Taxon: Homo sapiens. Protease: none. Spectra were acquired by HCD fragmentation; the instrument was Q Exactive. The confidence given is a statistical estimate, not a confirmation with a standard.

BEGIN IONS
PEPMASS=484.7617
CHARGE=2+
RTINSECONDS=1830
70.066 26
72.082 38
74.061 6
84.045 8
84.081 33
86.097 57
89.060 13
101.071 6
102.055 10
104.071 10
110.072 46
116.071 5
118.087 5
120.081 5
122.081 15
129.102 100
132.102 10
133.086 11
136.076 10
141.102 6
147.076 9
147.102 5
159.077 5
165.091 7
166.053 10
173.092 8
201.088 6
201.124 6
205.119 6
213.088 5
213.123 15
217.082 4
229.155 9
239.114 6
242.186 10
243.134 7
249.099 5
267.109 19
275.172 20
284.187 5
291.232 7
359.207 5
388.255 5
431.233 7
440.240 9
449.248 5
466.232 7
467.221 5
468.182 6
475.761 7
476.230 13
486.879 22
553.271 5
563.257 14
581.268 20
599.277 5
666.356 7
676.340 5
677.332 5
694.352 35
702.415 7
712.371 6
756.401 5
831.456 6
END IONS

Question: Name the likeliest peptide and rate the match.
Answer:
* HENSILKGA	0.99

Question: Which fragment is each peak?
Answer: 84.045 imm E-H2O, 84.081 imm K-NH3, 86.097 imm L/I, 102.055 imm E, 110.072 imm H, 147.076 y2, 239.114 a2, 249.099 b2-H2O, 267.109 b2, 275.172 y3, 388.255 y4, 431.233 b8-H2O^2, 440.240 b8^2, 468.182 b4, 475.761 precursor-H2O^2, 553.271 a5, 563.257 b5-H2O, 581.268 b5, 666.356 a6, 676.340 b6-H2O, 694.352 b6, 702.415 y7, 831.456 y8

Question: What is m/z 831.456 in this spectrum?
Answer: m/z 831.456 is due to y8, that is, the last 8 residues (ENSILKGA), charge 1+.

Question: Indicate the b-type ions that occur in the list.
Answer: b2, b4, b5, b6 and b8.

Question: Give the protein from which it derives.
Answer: Dynactin subunit 1 (DCTN1, Q14203), residues 1109 to 1117.